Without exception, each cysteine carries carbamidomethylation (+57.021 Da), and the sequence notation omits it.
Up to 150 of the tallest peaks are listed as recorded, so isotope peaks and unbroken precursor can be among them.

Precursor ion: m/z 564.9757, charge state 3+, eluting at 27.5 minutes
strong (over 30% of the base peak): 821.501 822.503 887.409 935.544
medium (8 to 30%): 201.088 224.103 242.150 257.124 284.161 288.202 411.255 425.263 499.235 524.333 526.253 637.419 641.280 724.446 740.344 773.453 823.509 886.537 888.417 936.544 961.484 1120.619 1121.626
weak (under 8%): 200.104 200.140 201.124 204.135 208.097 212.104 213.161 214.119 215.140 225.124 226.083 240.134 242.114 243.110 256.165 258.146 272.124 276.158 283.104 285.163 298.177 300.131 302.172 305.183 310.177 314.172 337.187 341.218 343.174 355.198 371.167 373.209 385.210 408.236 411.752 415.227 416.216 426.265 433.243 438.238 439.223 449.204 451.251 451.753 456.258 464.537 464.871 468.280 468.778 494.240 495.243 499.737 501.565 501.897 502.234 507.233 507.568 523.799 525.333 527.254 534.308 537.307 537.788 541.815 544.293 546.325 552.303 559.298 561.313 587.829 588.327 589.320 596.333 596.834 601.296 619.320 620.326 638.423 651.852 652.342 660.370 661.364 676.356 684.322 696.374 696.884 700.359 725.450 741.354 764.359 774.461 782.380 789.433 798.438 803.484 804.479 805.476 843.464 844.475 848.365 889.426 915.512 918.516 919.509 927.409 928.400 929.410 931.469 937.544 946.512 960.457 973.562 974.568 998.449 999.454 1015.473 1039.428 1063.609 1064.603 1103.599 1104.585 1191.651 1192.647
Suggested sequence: STLAEAGQNPSLVHLR
How sure: 0.99
Monoisotopic mass: 1691.8955 Da; Precursor mass error: +5.8 ppm; Share of listed intensity explained: 54%; Bond coverage: 12 of 15; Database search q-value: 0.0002; Protein's organism: Galleria mellonella; Observed mass: 1691.905 Da; Order not fixed by the main ion series: S1-L3, L15-R16
Marked peaks: 288.202 = y2 | 425.263 = y3 | 524.333 = y4 | 637.419 = y5 | 724.446 = y6 | 821.501 = y7 | 411.255 = y7^2 | 935.544 = y8 | 468.280 = y8^2 | 1063.609 = y9 | 1120.619 = y10 | 1191.651 = y11 | 596.333 = y11^2 | 696.374 = y13^2 | 302.172 = b3 | 373.209 = b4 | 408.236 = y3-NH3 | 803.484 = y7-H2O | 804.479 = y7-NH3 | 918.516 = y8-NH3 | 523.799 = y9-NH3^2 | 1103.599 = y10-NH3 | 552.303 = y10-NH3^2 | 587.829 = y11-NH3^2 | 651.852 = y12-H2O^2 | 652.342 = y12-NH3^2 | 284.161 = b3-H2O | 355.198 = b4-H2O | 559.298 = precursor-NH3^3 | 201.088 = internal-AE | 201.124 = internal-SL | 212.104 = internal-NP | 213.161 = internal-LV | 215.140 = internal-TL | 243.110 = internal-QN | 257.124 = internal-AGQ | 272.124 = internal-AEA | 298.177 = internal-PSL | 300.131 = internal-GQN | 314.172 = internal-LAE | 371.167 = internal-AGQN | 385.210 = internal-LAEA | 534.308 = internal-PSLVH | 285.163 = b3-H2O iso1 | 426.265 = y3 iso1 | 468.778 = y8^2 iso1 | 525.333 = y4 iso1 | 588.327 = y11-NH3^2 iso1 | 596.834 = y11^2 iso1 | 638.423 = y5 iso1 | 725.450 = y6 iso1 | 805.476 = y7-NH3 iso1 | 822.503 = y7 iso1 | 823.509 = y7 iso2 | 936.544 = y8 iso1 | 937.544 = y8 iso2 | 1121.626 = y10 iso1 | 1192.647 = y11 iso1

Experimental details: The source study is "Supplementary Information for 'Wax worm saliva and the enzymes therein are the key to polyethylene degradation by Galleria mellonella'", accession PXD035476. Species sampled: Galleria mellonella. Experimental condition: material: saliva; time: larva; medium: beeswax. The protein sample was treated with trypsin for digestion. The mass spectrometer used for acquisition was Q Exactive HF.